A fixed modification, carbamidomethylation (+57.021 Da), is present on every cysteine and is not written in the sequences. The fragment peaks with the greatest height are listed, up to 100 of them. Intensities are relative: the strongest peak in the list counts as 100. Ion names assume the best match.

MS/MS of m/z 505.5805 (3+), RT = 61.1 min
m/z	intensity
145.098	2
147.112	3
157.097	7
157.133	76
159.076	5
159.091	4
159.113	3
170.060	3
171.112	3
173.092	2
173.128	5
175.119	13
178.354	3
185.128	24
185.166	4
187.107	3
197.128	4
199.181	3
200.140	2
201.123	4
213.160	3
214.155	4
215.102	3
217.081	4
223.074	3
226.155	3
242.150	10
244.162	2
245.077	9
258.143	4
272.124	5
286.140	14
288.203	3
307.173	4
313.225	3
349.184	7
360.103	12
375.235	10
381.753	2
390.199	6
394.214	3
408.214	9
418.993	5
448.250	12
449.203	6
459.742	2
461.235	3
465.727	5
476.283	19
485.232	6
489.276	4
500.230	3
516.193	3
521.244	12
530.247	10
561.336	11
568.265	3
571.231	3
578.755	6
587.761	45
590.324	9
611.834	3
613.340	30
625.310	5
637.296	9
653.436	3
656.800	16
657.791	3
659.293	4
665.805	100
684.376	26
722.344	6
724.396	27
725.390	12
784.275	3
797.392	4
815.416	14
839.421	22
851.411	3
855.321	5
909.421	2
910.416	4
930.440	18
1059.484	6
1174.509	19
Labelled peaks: internal GV (157.097), a2 (157.133), internal LG (171.112), internal SI-CO (173.128), y1 (175.119), b2 (185.128), internal VD-CO (187.107), internal SI (201.123), a3 (214.155), internal VD (215.102), internal DE-CO (217.081), b3 (242.150), internal DE (245.077), internal GVD (272.124), y2 (288.203), y5++ (307.173), internal DED (360.103), y3 (375.235), y7++ (408.214), y8++ (465.727), y4 (476.283), y9-H2O++ (521.244), y9++ (530.247), y10-H2O++ (578.755), y10++ (587.761), y5 (613.340), y11++ (637.296), y12-H2O++ (656.800), y12++ (665.805), y6 (684.376), y13++ (722.344), y7 (815.416), y8 (930.440), y9 (1059.484), y10 (1174.509)
Possible identities:
- ALGVDEDMAHTSIR - 99%
Chemical formula: C62H103N19O23S; Calculated monoisotopic mass: 1513.7195 Da; Explained intensity: 68%; Bonds covered: 13 of 13; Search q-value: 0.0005; Observed mass: 1513.720 Da

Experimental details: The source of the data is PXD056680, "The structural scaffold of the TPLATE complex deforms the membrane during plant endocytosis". The sample was sourced from Arabidopsis thaliana. The sample was digested using trypsin.